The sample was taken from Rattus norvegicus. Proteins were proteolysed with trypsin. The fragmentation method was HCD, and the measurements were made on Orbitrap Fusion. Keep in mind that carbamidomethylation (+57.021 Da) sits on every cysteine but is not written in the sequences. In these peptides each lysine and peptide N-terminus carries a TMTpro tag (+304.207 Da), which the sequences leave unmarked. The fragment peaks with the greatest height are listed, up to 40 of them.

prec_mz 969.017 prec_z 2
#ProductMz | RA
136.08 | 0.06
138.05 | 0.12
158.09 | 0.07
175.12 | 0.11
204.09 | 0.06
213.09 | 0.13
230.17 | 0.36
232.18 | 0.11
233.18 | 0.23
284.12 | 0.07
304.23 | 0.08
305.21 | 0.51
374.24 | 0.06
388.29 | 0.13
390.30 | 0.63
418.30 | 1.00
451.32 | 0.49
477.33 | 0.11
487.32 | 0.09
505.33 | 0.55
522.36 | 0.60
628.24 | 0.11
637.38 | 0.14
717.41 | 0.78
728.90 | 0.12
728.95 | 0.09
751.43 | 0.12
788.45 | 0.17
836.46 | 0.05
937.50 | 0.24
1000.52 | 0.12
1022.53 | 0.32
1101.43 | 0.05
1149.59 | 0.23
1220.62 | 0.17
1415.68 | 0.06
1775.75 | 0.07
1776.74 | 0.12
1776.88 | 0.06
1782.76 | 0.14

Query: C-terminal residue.
K = lysine.

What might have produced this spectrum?
LSPDAPDWNDAK
Confidence: 99%

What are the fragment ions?
418.30 b1+, 717.41 b4+, 390.30 a1+, 522.36 y2+, 505.33 b2+, 305.21 tag ion, 451.32 y1+, 937.50 y5+, 1149.59 y7+, 1220.62 y8+, 788.45 b5+, 637.38 y3+, 213.09 int. PD, 1000.52 b7+, 751.43 y4+, 477.33 a2+, 628.24 int. PDWND, 487.32 b2-H2O+, 284.12 int. PDA, 1415.68 b10+

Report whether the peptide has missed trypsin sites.
None present.

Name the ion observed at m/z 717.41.
m/z 717.41 is b4+: the first 4 residues (LSPD), charge 1+.

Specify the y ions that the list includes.
y1, y2, y3, y4, y5, y7 and y8.

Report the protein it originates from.
FYVE, RhoGEF and PH domain-containing protein 4 (Fgd4, O88387), residues 366 to 377.